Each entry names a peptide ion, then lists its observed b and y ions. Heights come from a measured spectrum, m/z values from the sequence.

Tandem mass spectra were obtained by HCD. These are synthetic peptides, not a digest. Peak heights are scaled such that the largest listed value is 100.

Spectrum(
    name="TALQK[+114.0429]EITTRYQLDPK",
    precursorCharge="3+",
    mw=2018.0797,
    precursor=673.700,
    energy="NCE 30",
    mz=[147.113,173.092,244.166,286.176,359.193,414.235,561.301,617.843,656.373,682.364,763.398,774.412,785.415,803.433,830.954,867.463,888.468,898.499,924.005,959.523],
    intensity=[8,18,100,5,2,3,2,2,3,7,1,3,5,18,2,13,18,2,15,2],
    label=["y1+","b2+","y2+","b3+","y3+","b4+","y9++","y10++","b5+","y11++","y6+","b12++","b6+","y12++","b13++","y13++","b14++","b7+","y14++","y15++"]
)

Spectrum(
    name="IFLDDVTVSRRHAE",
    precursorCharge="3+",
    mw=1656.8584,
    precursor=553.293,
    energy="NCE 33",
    mz=[148.060,261.160,356.156,478.257,527.791,585.305,642.818,699.360,772.894],
    intensity=[2,12,2,2,18,20,28,100,55],
    label=["y1+","b2+","y3+","y8++","y9++","y10++","y11++","y12++","y13++"]
)

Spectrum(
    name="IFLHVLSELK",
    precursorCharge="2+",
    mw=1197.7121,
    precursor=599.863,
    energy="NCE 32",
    mz=[147.113,260.197,261.160,374.244,389.239,413.245,469.787,476.271,511.303,543.321,589.356,610.371,688.424,723.455,810.487,825.483,938.567,939.530,1052.614,1085.635],
    intensity=[41,63,85,5,5,98,60,27,32,56,63,40,87,19,8,100,70,40,5,17],
    label=["y1+","y2+","b2+","b3+","y3+","y7++","y8++","y4+","b4+","y9++","y5+","b5+","y6+","b6+","b7+","y7+","y8+","b8+","b9+","y9+"]
)

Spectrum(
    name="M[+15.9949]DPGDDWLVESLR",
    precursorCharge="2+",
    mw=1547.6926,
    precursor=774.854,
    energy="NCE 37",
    mz=[175.119,263.070,288.203,360.122,375.235,417.144,504.278,532.171,603.346,643.822,647.198,716.430,833.277,902.509,1017.536,1132.563,1189.585,1286.638,1401.664],
    intensity=[46,48,12,7,61,7,63,2,95,20,2,87,2,100,52,26,63,84,3],
    label=["y1+","b2+","y2+","b3+","y3+","b4+","y4+","b5+","y5+","y11++","b6+","y6+","b7+","y7+","y8+","y9+","y10+","y11+","y12+"]
)

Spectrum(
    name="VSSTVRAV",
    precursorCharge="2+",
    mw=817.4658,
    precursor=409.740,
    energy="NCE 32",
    mz=[118.086,187.108,345.224,444.293,545.341,632.373,701.394,719.405],
    intensity=[2,15,8,15,21,85,9,100],
    label=["y1+","b2+","y3+","y4+","y5+","y6+","b7+","y7+"]
)

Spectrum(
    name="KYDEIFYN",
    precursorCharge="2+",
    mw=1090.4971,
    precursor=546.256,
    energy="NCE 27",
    mz=[133.061,296.124,407.193,443.193,536.235,649.319,796.388,959.451],
    intensity=[100,46,6,5,10,38,77,43],
    label=["y1+","y2+","b3+","y3+","b4+","b5+","b6+","b7+"]
)

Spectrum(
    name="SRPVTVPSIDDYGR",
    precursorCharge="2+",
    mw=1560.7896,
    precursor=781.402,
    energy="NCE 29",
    mz=[175.119,232.140,244.140,395.204,440.262,510.231,541.309,625.258,640.378,659.836,737.886,824.462,922.427,937.547,1021.495,1052.573,1122.543,1167.600,1221.611,1318.664,1330.664,1387.685],
    intensity=[10,4,46,100,2,41,4,1,16,4,1,2,29,3,6,34,8,64,1,61,2,6],
    label=["y1+","y2+","b2+","y3+","b4+","y4+","b5+","y5+","b6+","y12++","y13++","b8+","y8+","b9+","y9+","b10+","y10+","b11+","y11+","y12+","b12+","b13+"]
)

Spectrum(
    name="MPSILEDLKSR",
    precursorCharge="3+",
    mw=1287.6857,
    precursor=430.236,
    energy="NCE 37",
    mz=[175.119,195.627,229.101,252.169,262.151,309.682,316.133,374.203,390.246,430.745,487.287,503.330,530.803,579.330,618.357,747.400,860.484,973.568,1060.600],
    intensity=[30,3,4,31,44,6,5,6,53,27,5,63,7,4,58,80,100,18,32],
    label=["y1+","y3++","b2+","y4++","y2+","y5++","b3+","y6++","y3+","y7++","y8++","y4+","y9++","y10++","y5+","y6+","y7+","y8+","y9+"]
)

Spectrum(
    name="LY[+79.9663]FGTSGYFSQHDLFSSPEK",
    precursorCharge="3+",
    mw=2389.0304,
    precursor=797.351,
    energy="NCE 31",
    mz=[147.113,357.121,373.208,460.240,504.189,530.259,547.272,694.341,711.338,807.425,821.381,864.897,915.421,922.452,943.931,1017.466,1059.510,1274.601],
    intensity=[17,100,31,14,8,5,8,7,6,7,6,9,15,9,34,59,19,16],
    label=["y1+","b2+","y3+","y4+","b3+","y9++","y5+","y6+","y12++","y7+","y14++","y15++","y16++","y8+","y17++","y18++","y9+","y11+"]
)

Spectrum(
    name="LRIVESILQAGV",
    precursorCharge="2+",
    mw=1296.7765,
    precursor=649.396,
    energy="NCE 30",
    mz=[118.086,175.108,246.145,270.192,349.713,374.203,406.255,462.797,482.345,487.287,526.827,562.345,590.856,611.388,698.420,811.504,924.588,1052.646,1123.683,1180.705],
    intensity=[18,32,25,3,2,12,15,25,8,4,12,14,1,12,22,100,72,61,12,10],
    label=["y1+","y2+","y3+","b2+","b6++","y4+","b7++","b8++","b4+","y5+","b9++","b10++","b11++","b5+","b6+","b7+","b8+","b9+","b10+","b11+"]
)

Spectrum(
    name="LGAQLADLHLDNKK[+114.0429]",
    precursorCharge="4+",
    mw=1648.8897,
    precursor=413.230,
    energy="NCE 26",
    mz=[171.113,242.150,327.854,370.208,389.251,427.570,434.735,470.256,483.293,491.277,503.294,512.943,548.791,584.309,618.321,640.852,669.357,704.881,731.405,740.399,868.464,981.548],
    intensity=[21,15,2,55,3,3,40,3,23,32,8,2,80,100,16,53,3,9,26,9,10,2],
    label=["b2+","b3+","y7+++","b4+","y2+","y10+++","y6++","y11+++","b5+","y7++","y3+","y13+++","y8++","y9++","y4+","y10++","b7+","y11++","y5+","y12++","y6+","y7+"]
)

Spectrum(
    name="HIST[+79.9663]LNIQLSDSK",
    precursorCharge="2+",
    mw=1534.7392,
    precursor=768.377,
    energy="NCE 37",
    mz=[147.113,234.145,251.150,338.182,349.172,436.204,549.288,677.346,746.323,790.430,859.407,904.473,1017.557],
    intensity=[21,54,100,11,16,38,33,26,21,15,5,15,11],
    label=["y1+","y2+","b2+","b3+","y3+","y4+","y5+","y6+","b6+","y7+","b7+","y8+","y9+"]
)

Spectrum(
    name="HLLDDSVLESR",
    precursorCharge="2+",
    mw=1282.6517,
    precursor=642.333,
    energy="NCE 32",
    mz=[175.119,251.150,262.151,364.234,391.194,479.261,504.278,594.288,603.346,681.320,690.378,780.389,805.405,893.473,920.432,1022.515,1033.516,1146.600],
    intensity=[4,72,17,5,2,5,4,4,2,1,20,2,17,2,28,3,100,36],
    label=["y1+","b2+","y2+","b3+","y3+","b4+","y4+","b5+","y5+","b6+","y6+","b7+","y7+","b8+","y8+","b9+","y9+","y10+"]
)

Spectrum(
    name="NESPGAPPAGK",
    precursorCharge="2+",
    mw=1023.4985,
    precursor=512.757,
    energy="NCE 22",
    mz=[204.134,244.093,331.125,347.698,372.224,391.214,455.735,469.277,540.314,556.236,597.336,694.388,781.420,821.379],
    intensity=[1,85,36,20,1,24,1,26,2,10,6,100,52,1],
    label=["y2+","b2+","b3+","y8++","y4+","y9++","y10++","y5+","y6+","b6+","y7+","y8+","y9+","b9+"]
)